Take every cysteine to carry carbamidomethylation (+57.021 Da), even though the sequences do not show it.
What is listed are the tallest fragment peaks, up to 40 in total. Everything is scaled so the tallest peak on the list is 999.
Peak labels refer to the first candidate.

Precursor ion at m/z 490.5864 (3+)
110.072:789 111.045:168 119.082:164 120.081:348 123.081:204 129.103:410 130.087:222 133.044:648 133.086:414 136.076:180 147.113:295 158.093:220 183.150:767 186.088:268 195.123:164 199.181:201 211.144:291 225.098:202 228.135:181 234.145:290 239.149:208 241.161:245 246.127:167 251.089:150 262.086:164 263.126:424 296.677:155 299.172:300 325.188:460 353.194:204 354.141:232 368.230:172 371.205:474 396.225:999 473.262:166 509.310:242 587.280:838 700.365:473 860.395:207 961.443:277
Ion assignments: 110.072 (H immonium), 129.103 (y1-H2O), 130.087 (y1-NH3), 133.044 (C(cam) immonium), 147.113 (y1), 158.093 (internal NA-CO), 183.150 (a2), 186.088 (internal NA), 211.144 (b2), 225.098 (internal HS), 228.135 (internal LN), 234.145 (y2), 262.086 (internal TC), 299.172 (internal LNA), 325.188 (b3), 353.194 (y3-H2O), 354.141 (internal SEH), 368.230 (a4), 371.205 (y3), 396.225 (b4), 509.310 (b5), 587.280 (y5), 700.365 (y6), 860.395 (y7), 961.443 (y8)
Potential peptides:
- PLNAITCISEHSK (near certain)
Mods: only the fixed ones | Formula: C62H104N18O21S | Monoisotopic mass: 1468.7344 Da | Cleavages seen: 10 of 12 | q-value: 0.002 | From protein: Terminal uridylyltransferase 7 (TUT7, Q5VYS8) | Protein positions: 643-655 | Organism: Homo sapiens | Observed mass: 1468.737 Da | Stretches of unproven order: P1-L2, S9-E10

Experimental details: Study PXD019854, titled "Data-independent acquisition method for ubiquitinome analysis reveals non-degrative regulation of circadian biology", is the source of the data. The sample was obtained from Homo sapiens. Conditions of this sample: strain: U2OS; material: cells; treatment: MG132 (proteasome inhibitor); dose: 10 µM; time: 4 h; medium: DMEM with 10% fetal bovine serum; extract: diGly (K-ε-GG) antibody enrichment; fraction: pool P2. Enzyme: trypsin. Instrument: Q Exactive; fragmentation: HCD.